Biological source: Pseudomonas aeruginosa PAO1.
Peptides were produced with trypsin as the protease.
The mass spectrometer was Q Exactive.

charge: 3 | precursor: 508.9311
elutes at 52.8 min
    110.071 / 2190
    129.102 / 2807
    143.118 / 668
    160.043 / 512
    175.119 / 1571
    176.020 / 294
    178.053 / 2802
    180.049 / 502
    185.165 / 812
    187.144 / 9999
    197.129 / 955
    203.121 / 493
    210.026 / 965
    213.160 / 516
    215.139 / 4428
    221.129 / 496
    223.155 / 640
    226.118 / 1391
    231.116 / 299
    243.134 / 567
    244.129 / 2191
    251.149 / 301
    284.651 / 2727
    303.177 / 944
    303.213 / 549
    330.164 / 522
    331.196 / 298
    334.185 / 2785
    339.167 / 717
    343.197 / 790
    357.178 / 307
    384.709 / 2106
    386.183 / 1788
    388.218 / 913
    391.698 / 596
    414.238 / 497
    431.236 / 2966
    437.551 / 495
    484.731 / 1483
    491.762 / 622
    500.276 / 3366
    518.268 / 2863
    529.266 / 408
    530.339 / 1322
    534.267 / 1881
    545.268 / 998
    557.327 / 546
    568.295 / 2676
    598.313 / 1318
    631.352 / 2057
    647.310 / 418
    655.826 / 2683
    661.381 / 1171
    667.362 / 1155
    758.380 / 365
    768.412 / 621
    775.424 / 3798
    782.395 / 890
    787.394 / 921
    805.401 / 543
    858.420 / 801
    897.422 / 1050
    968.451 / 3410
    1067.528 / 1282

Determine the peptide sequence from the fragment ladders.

With a charge of 3+, the precursor at m/z 508.9311 amounts to 1523.771 Da as a neutral molecule.

y ions: C-terminus first, starting mass water plus a proton (19.018):
y1 175.119: +156.101 = R
y2 303.177: +128.058 = Q
y3 431.236: +128.059 = Q
y4 568.295: +137.059 = H
y5 667.362: +99.067 = V
y6 782.395: +115.033 = D
y7 897.422: +115.027 = D
y8 968.451: +71.029 = A
y9 1067.528: +99.077 = V
Remainder from the last y ion to MH+: 457.25 = a gap of unknown composition

Reading from the N-terminal end, the b series starts at a proton (1.007):
b2 215.139: +214.132 = tentatively L/I + T, order unknown
b3 330.164: +115.025 = D
b5 557.327: +227.163 = tentatively K + V, order unknown
b(n) 858.420: +301.093 = tentatively D + W, order unknown

Joining the ladders at b 330.164 and y 1067.528: 128.09 = K

These singly charged ions give only part of the sequence: [214.132 Da]DKVADDVHQQR.

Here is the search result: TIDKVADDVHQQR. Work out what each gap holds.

214.132 = TI (calculated 214.132)
The peptide's calculated mass is 1523.769 Da.

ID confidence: 0.99
Ion assignments: 110.071 (immonium H), 175.119 (y1), 187.144 (a2), 197.129 (b2-18), 215.139 (b2), 244.129 (int(DK)), 284.651 (y4^2), 303.177 (y2), 330.164 (b3), 334.185 (y5^2), 343.197 (int(DKV)), 391.698 (y6^2), 431.236 (y3), 437.551 (y11^3), 484.731 (y8^2), 534.267 (y9^2), 557.327 (b5), 568.295 (y4), 598.313 (y10^2), 647.310 (y11-17^2), 655.826 (y11^2), 667.362 (y5), 782.395 (y6), 858.420 (b8), 897.422 (y7), 968.451 (y8), 1067.528 (y9)
Probably mixed in: EINMNIKR, charge 2, m/z 509.28; its peaks: 243.134 (b2), 303.213 (y2), 357.178 (b3), 530.339 (y4), 661.381 (y5), 775.424 (y6)